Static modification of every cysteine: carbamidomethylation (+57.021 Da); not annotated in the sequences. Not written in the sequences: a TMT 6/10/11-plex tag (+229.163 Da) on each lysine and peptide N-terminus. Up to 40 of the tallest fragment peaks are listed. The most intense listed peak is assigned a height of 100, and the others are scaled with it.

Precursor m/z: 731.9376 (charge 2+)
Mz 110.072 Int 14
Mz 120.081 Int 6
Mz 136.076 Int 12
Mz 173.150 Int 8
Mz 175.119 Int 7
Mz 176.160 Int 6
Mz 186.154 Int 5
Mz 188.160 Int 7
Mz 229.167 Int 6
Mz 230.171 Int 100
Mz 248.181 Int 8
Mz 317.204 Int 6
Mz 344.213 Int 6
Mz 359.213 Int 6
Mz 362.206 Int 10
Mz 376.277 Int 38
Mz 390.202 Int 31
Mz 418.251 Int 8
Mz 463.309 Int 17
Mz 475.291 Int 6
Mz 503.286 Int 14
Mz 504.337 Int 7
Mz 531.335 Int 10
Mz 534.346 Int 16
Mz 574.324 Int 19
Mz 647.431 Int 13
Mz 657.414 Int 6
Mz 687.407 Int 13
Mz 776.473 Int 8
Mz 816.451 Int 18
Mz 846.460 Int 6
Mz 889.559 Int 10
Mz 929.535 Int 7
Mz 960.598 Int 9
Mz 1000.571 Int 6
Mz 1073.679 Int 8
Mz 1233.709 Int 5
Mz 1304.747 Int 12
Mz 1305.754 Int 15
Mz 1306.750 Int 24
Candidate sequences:
  CIALELASK (prob. 0.99)
Modified residues: only the fixed ones | Elemental formula: C59[13C]8H117N13[15N]2O18S | Precursor mass error: -1.7 ppm | Share of listed intensity explained: 64% | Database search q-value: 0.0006 | Protein match: Zgc:101858 (zgc:101858, A0A669CWE1) | Protein positions: 176-184 | Taxon: Oreochromis niloticus | Measured neutral mass: 1461.861 Da | Order not shown by the fragments: none
Explained peaks: 230.171 intact tag, 362.206 a1, 376.277 y1, 390.202 b1, 463.309 y2, 475.291 a2, 503.286 b2, 534.346 y3, 574.324 b3, 647.431 y4, 687.407 b4, 776.473 y5, 816.451 b5, 889.559 y6, 929.535 b6, 960.598 y7, 1000.571 b7, 1073.679 y8

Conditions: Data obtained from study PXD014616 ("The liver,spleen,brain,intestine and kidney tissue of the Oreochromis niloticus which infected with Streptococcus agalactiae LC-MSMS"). This one is from Oreochromis niloticus niloticus. Recorded for this sample: fraction: 5. The protease used was trypsin. Instrument = Q Exactive; fragmentation = HCD.